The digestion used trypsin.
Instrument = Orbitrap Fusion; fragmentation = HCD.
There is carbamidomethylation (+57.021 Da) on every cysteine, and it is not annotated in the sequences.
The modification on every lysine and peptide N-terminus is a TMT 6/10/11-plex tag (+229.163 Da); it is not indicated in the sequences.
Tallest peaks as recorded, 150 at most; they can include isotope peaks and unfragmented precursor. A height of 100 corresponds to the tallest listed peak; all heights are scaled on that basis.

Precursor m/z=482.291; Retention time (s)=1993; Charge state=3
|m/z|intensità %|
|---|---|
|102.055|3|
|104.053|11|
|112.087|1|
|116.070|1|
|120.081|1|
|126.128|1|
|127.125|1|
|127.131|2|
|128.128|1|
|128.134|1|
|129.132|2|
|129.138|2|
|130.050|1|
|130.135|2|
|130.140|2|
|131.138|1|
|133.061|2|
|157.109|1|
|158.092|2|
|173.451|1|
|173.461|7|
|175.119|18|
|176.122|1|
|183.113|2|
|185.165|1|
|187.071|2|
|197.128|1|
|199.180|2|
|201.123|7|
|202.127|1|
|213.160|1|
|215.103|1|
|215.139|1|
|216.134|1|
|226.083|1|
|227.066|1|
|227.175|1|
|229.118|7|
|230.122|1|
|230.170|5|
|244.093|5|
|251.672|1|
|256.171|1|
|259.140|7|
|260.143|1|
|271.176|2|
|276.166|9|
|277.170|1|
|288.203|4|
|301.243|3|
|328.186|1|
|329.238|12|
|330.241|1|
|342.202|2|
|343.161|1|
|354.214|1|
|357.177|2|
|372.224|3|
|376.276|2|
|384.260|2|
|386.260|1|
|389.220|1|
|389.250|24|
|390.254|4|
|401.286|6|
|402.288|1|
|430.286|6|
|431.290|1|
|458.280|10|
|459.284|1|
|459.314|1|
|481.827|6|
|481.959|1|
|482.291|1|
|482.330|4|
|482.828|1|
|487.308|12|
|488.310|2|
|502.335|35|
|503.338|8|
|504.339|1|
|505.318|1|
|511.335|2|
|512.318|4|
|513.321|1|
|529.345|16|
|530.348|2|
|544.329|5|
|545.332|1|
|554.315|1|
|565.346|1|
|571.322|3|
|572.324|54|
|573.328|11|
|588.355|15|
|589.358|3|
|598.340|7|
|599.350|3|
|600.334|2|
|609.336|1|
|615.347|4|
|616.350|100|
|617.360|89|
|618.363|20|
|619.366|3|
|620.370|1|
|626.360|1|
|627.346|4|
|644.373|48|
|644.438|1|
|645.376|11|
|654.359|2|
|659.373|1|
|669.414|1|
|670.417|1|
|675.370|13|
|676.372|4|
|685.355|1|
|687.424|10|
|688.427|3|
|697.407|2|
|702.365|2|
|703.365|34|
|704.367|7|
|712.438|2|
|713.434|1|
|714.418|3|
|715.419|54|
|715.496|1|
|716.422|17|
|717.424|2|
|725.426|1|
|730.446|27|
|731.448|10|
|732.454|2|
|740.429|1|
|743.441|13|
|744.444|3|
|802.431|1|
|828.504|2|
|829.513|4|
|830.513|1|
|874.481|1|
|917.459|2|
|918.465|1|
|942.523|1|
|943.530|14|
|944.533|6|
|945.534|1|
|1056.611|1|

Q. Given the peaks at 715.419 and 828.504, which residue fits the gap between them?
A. Spacing 113.085 -> leucine or isoleucine (L/I), residue mass 113.084.

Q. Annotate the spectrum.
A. 102.055 (Imm-E), 112.087 (Imm-R-NH3), 126.128 (reporter), 127.125 (reporter), 127.131 (reporter), 128.128 (reporter), 128.134 (reporter), 129.132 (reporter), 129.138 (reporter), 130.135 (reporter), 130.140 (reporter), 131.138 (reporter), 157.109 (y1-H2O), 158.092 (y1-NH3), 175.119 (y1), 176.122 (y1 isotope), 185.165 (VL-CO internal), 187.071 (GE internal), 197.128 (LT-H2O internal), 199.180 (IL-CO internal), 201.123 (EV-CO internal), 202.127 (EV-CO internal isotope), 213.160 (VL internal), 215.139 (LT internal), 227.175 (IL internal), 229.118 (EV internal), 230.122 (EV internal isotope), 230.170 (cleaved tag), 251.672 (y4²⁺), 259.140 (y2-NH3), 260.143 (y2-NH3 isotope), 276.166 (y2), 277.170 (y2 isotope), 301.243 (a1), 328.186 (VLD internal), 329.238 (b1), 330.241 (b1 isotope), 342.202 (EVL internal), 372.224 (y3-NH3), 389.250 (y3), 390.254 (y3 isotope), 430.286 (b2), 431.290 (b2 isotope), 459.314 (a3), 482.291 (precursor³⁺), 487.308 (b3), 488.310 (b3 isotope), 502.335 (y4), 503.338 (y4 isotope), 504.339 (y4 2nd isotope), 588.355 (a4), 589.358 (a4 isotope), 598.340 (b4-H2O), 600.334 (y5-NH3), 616.350 (b4), 687.424 (a5), 688.427 (a5 isotope), 697.407 (b5-H2O), 712.438 (y6-H2O), 715.419 (b5), 716.422 (b5 isotope), 717.424 (b5 2nd isotope), 730.446 (y6), 731.448 (y6 isotope), 732.454 (y6 2nd isotope), 828.504 (b6), 829.513 (y7), 830.513 (y7 isotope), 943.530 (b7), 944.533 (b7 isotope), 945.534 (b7 2nd isotope), 1056.611 (b8)

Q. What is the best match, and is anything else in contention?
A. VTGEVLDILTR
Conf.: near certain, 99%

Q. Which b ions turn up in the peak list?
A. b1, b2, b3, b4, b5, b6, b7 and b8.